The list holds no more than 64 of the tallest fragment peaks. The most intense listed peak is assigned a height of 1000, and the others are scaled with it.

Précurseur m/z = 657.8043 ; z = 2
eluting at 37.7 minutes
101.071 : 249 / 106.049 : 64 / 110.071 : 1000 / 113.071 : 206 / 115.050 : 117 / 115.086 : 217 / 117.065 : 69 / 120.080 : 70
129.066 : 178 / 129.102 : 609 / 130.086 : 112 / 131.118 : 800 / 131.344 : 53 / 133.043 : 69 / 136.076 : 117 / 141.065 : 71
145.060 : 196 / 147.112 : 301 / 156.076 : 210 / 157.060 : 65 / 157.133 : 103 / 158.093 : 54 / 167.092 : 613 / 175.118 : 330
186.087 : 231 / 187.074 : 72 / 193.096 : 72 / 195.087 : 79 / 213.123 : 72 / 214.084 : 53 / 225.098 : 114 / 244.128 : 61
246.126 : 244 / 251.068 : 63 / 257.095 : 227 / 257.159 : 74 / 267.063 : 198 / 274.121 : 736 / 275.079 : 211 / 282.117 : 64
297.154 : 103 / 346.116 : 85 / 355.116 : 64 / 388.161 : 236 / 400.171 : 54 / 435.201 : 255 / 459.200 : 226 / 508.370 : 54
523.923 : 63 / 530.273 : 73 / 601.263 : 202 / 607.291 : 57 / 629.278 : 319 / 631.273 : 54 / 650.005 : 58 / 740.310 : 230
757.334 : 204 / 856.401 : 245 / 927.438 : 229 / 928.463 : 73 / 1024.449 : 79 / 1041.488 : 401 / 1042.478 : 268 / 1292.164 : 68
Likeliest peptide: LC[Carbamidomethyl]NAVQH[Carbamidomethyl]C[Carbamidomethyl]QK, strong
Modifications: carbamidomethylation on C2, carbamidomethylation on H7 and carbamidomethylation on C8; Precursor mass error: -2.1 ppm; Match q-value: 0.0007; Observed mass: 1313.594 Da
Ions assigned:
101.071: imm. Q
110.071: imm. H
129.102: y(1)-H2O
130.086: y(1)-NH3
133.043: imm. C(cam)
147.112: y(1)
158.093: internal NA-CO
186.087: internal NA
246.126: a(2)
257.159: y(2)-H2O
274.121: b(2)
275.079: internal C[Carbamidomethyl]N
346.116: internal C[Carbamidomethyl]NA
355.116: internal H[Carbamidomethyl]C[Carbamidomethyl]
388.161: b(3)
435.201: y(3)
459.200: b(4)
601.263: y(9)^2
629.278: y(4)
740.310: y(5)-NH3
757.334: y(5)
856.401: y(6)
927.438: y(7)
1024.449: y(8)-NH3
1041.488: y(8)

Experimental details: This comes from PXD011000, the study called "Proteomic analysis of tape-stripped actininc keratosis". The sample under study is from Homo sapiens. Sample conditions: material: tape-stripped skin stratum corneum; clinical group: normal skin. Protease for the digest: trypsin. Fragmentation: HCD; instrument: Q Exactive.